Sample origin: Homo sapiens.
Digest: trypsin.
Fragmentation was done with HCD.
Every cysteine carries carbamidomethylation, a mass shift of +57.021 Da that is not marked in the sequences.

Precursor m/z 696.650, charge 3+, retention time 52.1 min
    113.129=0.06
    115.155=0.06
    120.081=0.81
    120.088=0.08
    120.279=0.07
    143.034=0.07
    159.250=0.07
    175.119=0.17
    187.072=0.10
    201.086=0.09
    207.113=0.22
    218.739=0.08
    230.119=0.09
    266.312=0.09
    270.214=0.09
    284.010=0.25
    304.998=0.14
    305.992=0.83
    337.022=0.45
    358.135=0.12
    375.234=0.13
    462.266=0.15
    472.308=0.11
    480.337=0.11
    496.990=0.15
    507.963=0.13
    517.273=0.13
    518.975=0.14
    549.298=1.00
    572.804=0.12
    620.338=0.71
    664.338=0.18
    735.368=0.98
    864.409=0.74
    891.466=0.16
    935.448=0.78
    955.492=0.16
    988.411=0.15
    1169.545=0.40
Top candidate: GANDQDFAVSFAEDASSSLR selected as M+1 (good)
Mods: none; Molecular formula: C87H131N25O35; Monoisotopic mass: 2085.9239 Da; From protein: Defensin-6 (DEFA6, Q01524); Location: 43-62; Organism: Homo sapiens; Order not fixed by the main ion series: G1-D4, Q5-V9, S10-F11, S18-L19
Fragment annotation: immonium F 120.081; y1 175.119; int DA 187.072; int AE 201.086; b4 358.135; y3 375.234; y4 462.266; y5 549.298; y6 620.338; y7 735.368; y8 864.409; y9 935.448; b10-NH3 988.411; y11 1169.545